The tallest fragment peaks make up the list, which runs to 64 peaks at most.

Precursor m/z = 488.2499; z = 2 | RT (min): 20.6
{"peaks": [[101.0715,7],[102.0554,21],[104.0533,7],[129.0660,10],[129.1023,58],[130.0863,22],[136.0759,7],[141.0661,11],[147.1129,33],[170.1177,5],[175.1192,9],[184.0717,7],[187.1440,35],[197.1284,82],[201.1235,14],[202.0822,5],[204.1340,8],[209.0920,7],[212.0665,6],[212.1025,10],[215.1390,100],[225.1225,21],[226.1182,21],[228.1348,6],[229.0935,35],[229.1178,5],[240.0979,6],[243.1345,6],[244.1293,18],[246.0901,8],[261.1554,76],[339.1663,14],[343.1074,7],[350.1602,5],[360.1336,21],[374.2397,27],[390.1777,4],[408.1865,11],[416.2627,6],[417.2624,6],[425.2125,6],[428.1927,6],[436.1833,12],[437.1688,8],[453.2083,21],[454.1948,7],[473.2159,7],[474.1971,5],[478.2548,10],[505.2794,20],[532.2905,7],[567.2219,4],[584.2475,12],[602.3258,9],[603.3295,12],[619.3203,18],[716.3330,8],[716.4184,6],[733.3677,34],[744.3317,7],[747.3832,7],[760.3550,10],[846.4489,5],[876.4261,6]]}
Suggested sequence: ELNNMINK
Conf.: 99%
Also possible: none close
PTMs: none
Calculated mass: 974.4855 Da
Error: -0.3 ppm
Matched intensity: 59%
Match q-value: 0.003
Interpreted peaks: y1 at 147.1129, y2 at 261.1554, y3 at 374.2397, y4 at 505.2794, y5 at 619.3203, y6 at 733.3677, y7 at 846.4489, b2 at 243.1345, y1-H2O at 129.1023, y1-NH3 at 130.0863, y2-NH3 at 244.1293, y6-NH3 at 716.3330, b2-H2O at 225.1225, b3-H2O at 339.1663, b4-H2O at 453.2083, b4-NH3 at 454.1948, b5-H2O at 584.2475, a1 at 102.0554, a2 at 215.1390, int LN at 228.1348, int NN at 229.0935, int NM at 246.0901, int NNM at 360.1336, int LNNM at 473.2159, imm. M at 104.0533

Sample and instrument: Protein digestion was performed with trypsin. Instrument = Q Exactive HF; fragmentation = HCD.